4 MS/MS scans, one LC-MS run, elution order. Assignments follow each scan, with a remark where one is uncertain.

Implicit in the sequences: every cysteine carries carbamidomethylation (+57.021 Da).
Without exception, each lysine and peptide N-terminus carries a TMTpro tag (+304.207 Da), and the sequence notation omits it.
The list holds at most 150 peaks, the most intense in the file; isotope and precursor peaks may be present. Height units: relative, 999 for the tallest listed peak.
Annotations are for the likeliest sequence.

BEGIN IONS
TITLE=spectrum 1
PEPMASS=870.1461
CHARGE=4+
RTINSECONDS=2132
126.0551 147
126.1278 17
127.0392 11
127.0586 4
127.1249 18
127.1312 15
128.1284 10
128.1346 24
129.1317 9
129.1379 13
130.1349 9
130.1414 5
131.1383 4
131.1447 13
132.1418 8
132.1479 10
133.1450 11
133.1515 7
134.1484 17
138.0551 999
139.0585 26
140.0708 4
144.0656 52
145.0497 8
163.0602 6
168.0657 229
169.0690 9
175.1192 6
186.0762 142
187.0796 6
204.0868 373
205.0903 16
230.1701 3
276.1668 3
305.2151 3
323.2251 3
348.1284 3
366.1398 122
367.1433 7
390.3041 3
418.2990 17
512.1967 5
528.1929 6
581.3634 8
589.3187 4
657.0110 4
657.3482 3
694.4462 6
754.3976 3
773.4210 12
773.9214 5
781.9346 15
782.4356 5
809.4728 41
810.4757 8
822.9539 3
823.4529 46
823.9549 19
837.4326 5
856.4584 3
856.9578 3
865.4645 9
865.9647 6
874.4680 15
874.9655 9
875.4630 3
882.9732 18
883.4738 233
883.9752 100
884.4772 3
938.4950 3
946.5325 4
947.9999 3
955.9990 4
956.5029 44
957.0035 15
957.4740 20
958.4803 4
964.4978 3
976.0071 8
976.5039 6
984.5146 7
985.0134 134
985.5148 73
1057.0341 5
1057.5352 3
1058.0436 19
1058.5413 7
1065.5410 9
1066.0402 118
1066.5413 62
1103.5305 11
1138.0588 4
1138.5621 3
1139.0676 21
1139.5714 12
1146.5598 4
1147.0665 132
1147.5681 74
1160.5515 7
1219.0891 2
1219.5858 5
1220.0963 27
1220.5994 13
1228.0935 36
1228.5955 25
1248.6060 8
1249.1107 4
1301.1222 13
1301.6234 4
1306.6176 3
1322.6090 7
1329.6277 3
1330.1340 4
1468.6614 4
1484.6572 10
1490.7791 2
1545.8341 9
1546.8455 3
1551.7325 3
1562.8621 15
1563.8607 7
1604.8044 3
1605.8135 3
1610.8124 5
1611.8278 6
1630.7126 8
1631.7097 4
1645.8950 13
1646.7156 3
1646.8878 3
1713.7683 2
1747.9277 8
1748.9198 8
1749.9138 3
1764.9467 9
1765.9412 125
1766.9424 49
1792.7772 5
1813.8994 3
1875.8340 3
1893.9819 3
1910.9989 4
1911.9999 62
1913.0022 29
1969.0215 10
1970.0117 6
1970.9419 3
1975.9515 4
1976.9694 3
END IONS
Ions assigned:
* 418.2990 = b1 +L
* 809.4728 = b4 +YLD
* 138.0551 = HexNAc fragment oxonium
* 144.0656 = HexNAc fragment oxonium
* 168.0657 = HexNAc-2H2O oxonium
* 186.0762 = HexNAc-H2O oxonium
* 204.0868 = HexNAc oxonium
* 366.1398 = HexHexNAc oxonium
* 781.9346 = Y0^2
* 883.4738 = Y1^2
* 956.5029 = Y1+Fuc^2
* 985.0134 = Y2^2
* 1058.0436 = Y2+Fuc^2
* 1066.0402 = Y3^2
* 1147.0665 = Y4^2
* 1228.0935 = Y5^2
* 1562.8621 = Y0
* 1765.9412 = Y1
* 1911.9999 = Y1+Fuc
* 305.2151 = whole tag
* 126.1278 = reporter ion
* 127.1249 = reporter ion
* 127.1312 = reporter ion
* 128.1284 = reporter ion
* 128.1346 = reporter ion
* 129.1317 = reporter ion
* 129.1379 = reporter ion
* 130.1349 = reporter ion
* 130.1414 = reporter ion
* 131.1383 = reporter ion
* 131.1447 = reporter ion
* 132.1418 = reporter ion
* 132.1479 = reporter ion
* 133.1450 = reporter ion
* 133.1515 = reporter ion
* 134.1484 = reporter ion
* 139.0585 = HexNAc fragment oxonium iso1
* 169.0690 = HexNAc-2H2O oxonium iso1
* 187.0796 = HexNAc-H2O oxonium iso1
* 205.0903 = HexNAc oxonium iso1
* 367.1433 = HexHexNAc oxonium iso1
* 782.4356 = Y0^2 iso1
* 810.4757 = b4 iso1
* 883.9752 = Y1^2 iso1
* 884.4772 = Y1^2 iso2
* 957.0035 = Y1+Fuc^2 iso1
* 985.5148 = Y2^2 iso1
* 1058.5413 = Y2+Fuc^2 iso1
* 1066.5413 = Y3^2 iso1
* 1147.5681 = Y4^2 iso1
* 1228.5955 = Y5^2 iso1
* 1563.8607 = Y0 iso1
* 1766.9424 = Y1 iso1
* 1913.0022 = Y1+Fuc iso1
Candidate sequences:
#1 LYLDHNNLTR carrying about 1915 Da of N-glycan of unsettled composition (90%)

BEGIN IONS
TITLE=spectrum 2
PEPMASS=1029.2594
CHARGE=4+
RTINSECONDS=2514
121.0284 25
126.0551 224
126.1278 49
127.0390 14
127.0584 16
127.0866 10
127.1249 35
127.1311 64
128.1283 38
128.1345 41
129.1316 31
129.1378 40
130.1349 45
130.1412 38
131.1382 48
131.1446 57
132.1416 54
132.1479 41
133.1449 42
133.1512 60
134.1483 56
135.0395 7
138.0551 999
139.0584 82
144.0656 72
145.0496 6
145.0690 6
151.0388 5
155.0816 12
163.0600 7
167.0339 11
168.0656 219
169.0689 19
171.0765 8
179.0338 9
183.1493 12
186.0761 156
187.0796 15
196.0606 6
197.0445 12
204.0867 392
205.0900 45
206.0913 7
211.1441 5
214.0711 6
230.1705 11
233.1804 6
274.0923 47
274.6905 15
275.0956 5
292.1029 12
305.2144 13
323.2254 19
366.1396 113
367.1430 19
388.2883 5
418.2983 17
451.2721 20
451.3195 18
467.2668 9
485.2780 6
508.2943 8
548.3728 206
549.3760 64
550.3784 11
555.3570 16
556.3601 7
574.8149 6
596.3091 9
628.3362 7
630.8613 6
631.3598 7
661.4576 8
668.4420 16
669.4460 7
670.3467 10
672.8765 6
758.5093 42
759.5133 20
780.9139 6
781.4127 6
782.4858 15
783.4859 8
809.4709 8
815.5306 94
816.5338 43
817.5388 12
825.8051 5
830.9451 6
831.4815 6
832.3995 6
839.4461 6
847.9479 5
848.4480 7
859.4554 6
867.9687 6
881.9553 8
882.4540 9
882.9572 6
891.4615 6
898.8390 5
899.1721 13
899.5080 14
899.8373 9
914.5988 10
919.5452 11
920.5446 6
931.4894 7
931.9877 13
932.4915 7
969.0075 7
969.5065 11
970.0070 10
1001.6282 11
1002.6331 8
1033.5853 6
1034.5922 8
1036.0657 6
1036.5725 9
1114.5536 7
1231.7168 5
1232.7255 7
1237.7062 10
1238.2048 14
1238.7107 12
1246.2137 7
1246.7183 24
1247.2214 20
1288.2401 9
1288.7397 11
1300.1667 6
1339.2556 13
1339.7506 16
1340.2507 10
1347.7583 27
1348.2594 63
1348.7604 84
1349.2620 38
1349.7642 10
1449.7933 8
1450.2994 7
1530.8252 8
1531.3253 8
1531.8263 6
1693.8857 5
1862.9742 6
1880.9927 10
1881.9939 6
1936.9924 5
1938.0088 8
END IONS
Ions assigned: none
Candidate sequences: no confident match

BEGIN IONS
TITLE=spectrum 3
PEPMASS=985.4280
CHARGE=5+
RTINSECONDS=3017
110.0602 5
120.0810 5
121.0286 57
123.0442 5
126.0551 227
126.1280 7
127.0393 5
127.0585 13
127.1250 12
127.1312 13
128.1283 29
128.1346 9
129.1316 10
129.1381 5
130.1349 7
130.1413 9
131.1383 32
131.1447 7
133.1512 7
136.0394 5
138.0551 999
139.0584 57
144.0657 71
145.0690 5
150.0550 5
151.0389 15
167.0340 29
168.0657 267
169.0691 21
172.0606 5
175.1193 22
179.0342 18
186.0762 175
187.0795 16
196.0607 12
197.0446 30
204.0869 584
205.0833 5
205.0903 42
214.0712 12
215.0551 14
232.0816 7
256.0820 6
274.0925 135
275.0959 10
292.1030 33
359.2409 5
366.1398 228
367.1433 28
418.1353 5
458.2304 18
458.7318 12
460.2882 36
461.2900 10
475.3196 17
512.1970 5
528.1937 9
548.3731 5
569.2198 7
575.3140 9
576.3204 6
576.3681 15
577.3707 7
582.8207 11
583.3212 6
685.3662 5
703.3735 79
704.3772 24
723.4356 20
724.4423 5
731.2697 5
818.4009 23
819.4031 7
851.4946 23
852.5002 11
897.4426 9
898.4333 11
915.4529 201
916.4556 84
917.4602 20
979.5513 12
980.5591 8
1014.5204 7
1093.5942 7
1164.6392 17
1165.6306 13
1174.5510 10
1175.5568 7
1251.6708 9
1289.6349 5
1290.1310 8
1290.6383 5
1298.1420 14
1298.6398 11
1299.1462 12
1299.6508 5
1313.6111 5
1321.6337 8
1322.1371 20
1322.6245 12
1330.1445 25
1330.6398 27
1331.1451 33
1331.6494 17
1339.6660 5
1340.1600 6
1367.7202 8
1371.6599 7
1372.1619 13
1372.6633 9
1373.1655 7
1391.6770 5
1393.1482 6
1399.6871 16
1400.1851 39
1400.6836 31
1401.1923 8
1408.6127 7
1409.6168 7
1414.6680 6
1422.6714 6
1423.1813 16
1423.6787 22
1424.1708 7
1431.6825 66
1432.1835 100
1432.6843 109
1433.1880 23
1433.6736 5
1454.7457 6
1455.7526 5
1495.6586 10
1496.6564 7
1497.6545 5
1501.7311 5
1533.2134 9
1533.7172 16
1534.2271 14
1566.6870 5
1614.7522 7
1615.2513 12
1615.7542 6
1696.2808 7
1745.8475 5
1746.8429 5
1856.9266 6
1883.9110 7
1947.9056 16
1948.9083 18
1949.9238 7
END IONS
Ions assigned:
* 175.1193 = y1 +R
* 460.2882 = y4 +TAI
* 703.3735 = y6 +QD
* 818.4009 = y7 +D
* 915.4529 = y8 +P
* 458.2304 = y8^2
* 1174.5510 = y10 +CV
* 475.3196 = b2 +GL
* 576.3681 = b3 +T
* 723.4356 = b4 +F
* 851.4946 = b5 +Q
* 979.5513 = b6 +Q
* 1164.6392 = b8 +NA
* 898.4333 = y8-NH3
* 138.0551 = HexNAc fragment oxonium
* 144.0657 = HexNAc fragment oxonium
* 168.0657 = HexNAc-2H2O oxonium
* 186.0762 = HexNAc-H2O oxonium
* 204.0869 = HexNAc oxonium
* 366.1398 = HexHexNAc oxonium
* 1330.1445 = Y0^2
* 1431.6825 = Y1^2
* 126.1280 = reporter ion
* 127.1250 = reporter ion
* 127.1312 = reporter ion
* 128.1283 = reporter ion
* 128.1346 = reporter ion
* 129.1316 = reporter ion
* 129.1381 = reporter ion
* 130.1349 = reporter ion
* 130.1413 = reporter ion
* 131.1383 = reporter ion
* 131.1447 = reporter ion
* 133.1512 = reporter ion
* 139.0584 = HexNAc fragment oxonium iso1
* 145.0690 = HexNAc fragment oxonium iso1
* 169.0691 = HexNAc-2H2O oxonium iso1
* 187.0795 = HexNAc-H2O oxonium iso1
* 205.0903 = HexNAc oxonium iso1
* 367.1433 = HexHexNAc oxonium iso1
* 458.7318 = y8^2 iso1
* 461.2900 = y4 iso1
* 577.3707 = b3 iso1
* 704.3772 = y6 iso1
* 724.4423 = b4 iso1
* 819.4031 = y7 iso1
* 852.5002 = b5 iso1
* 916.4556 = y8 iso1
* 917.4602 = y8 iso2
* 980.5591 = b6 iso1
* 1175.5568 = y10 iso1
* 1330.6398 = Y0^2 iso1
* 1331.1451 = Y0^2 iso2
* 1331.6494 = Y0^2 iso3
* 1432.1835 = Y1^2 iso1
* 1432.6843 = Y1^2 iso2
* 1433.1880 = Y1^2 iso3
Candidate sequences:
#1 GLTFQQNASSM[+15.9949]CVPDQDTAIR with an N-glycan of about 2264 Da, composition not settled (90%)

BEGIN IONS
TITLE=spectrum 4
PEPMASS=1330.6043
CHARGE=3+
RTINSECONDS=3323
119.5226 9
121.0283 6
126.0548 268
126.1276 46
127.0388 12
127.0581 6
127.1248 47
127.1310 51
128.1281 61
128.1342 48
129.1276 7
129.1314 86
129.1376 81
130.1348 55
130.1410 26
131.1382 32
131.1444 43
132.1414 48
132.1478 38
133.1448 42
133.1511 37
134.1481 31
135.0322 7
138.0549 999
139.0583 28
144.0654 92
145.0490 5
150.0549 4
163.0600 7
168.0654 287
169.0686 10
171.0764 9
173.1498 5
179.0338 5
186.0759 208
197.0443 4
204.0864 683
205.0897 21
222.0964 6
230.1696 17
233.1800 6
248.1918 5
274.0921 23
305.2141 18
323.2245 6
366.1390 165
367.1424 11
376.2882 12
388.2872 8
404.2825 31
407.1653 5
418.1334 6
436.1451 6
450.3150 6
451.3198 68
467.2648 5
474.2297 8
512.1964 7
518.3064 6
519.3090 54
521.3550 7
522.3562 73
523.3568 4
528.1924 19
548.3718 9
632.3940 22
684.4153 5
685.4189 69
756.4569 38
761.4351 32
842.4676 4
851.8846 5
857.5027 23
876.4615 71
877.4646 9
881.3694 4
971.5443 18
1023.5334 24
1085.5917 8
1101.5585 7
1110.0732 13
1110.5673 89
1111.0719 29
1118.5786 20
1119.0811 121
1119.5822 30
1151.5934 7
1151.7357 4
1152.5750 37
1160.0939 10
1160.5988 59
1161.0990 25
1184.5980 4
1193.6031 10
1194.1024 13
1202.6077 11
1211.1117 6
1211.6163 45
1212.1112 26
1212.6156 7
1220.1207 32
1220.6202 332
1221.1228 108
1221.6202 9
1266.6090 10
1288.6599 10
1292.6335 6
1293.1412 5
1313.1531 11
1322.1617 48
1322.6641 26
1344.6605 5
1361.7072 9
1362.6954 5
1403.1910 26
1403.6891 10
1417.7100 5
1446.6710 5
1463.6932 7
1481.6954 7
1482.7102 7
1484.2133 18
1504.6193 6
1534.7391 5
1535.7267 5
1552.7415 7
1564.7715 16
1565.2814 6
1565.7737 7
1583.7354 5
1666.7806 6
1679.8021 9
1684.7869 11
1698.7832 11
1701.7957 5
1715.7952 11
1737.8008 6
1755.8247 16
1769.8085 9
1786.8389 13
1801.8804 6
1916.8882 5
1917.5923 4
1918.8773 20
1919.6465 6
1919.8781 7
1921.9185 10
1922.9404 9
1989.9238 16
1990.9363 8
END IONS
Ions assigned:
* 451.3198 = y1 +K
* 522.3562 = y2 +A
* 685.4189 = y3 +Y
* 756.4569 = y4 +A
* 857.5027 = y5 +T
* 971.5443 = y6 +N
* 404.2825 = b1 +V
* 519.3090 = b2 +D
* 632.3940 = b3 +L
* 761.4351 = b4 +E
* 876.4615 = b5 +D
* 1023.5334 = b6 +F
* 1152.5750 = b7 +E
* 1715.7952 = b12
* 1786.8389 = b13 +A
* 1698.7832 = b12-NH3
* 376.2882 = a1
* 138.0549 = HexNAc fragment oxonium
* 144.0654 = HexNAc fragment oxonium
* 168.0654 = HexNAc-2H2O oxonium
* 186.0759 = HexNAc-H2O oxonium
* 204.0864 = HexNAc oxonium
* 366.1390 = HexHexNAc oxonium
* 528.1924 = Hex2HexNAc oxonium
* 1119.0811 = Y0^2
* 1220.6202 = Y1^2
* 1322.1617 = Y2^2
* 1403.1910 = Y3^2
* 1484.2133 = Y4^2
* 305.2141 = whole tag
* 126.1276 = reporter ion
* 127.1248 = reporter ion
* 127.1310 = reporter ion
* 128.1281 = reporter ion
* 128.1342 = reporter ion
* 129.1276 = reporter ion
* 129.1314 = reporter ion
* 129.1376 = reporter ion
* 130.1348 = reporter ion
* 130.1410 = reporter ion
* 131.1382 = reporter ion
* 131.1444 = reporter ion
* 132.1414 = reporter ion
* 132.1478 = reporter ion
* 133.1448 = reporter ion
* 133.1511 = reporter ion
* 134.1481 = reporter ion
* 139.0583 = HexNAc fragment oxonium iso1
* 169.0686 = HexNAc-2H2O oxonium iso1
* 205.0897 = HexNAc oxonium iso1
* 367.1424 = HexHexNAc oxonium iso1
* 523.3568 = y2 iso1
* 877.4646 = b5 iso1
* 1119.5822 = Y0^2 iso1
* 1221.1228 = Y1^2 iso1
* 1221.6202 = Y1^2 iso2
* 1322.6641 = Y2^2 iso1
* 1403.6891 = Y3^2 iso1
Candidate sequences:
#1 VDLEDFENNTAYAK with an N-glycan of about 1753 Da, composition not settled (90%)

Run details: The sample comes from Homo sapiens. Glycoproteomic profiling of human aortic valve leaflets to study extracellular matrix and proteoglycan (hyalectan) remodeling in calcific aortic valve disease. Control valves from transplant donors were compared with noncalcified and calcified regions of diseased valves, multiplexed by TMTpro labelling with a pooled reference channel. Guanidine HCl extracts of valve leaflets; reduction, alkylation, trypsin/LysC digestion, C18 cleanup, TMTpro 16plex labelling, HILIC-Z glycopeptide enrichment into 16 fractions; nanoLC C18 on Orbitrap Ascend with HCD-alt-EThcD. Experimental condition: material: aortic valve leaflet; extract: guanidine HCl extract, glycopeptide enriched (HILIC-Z); multiplexed groups: control valve, noncalcified and calcified regions of diseased valve, pooled reference. Proteolysis was carried out with trypsin. Precursors were fragmented using HCD; instrument: Orbitrap Ascend.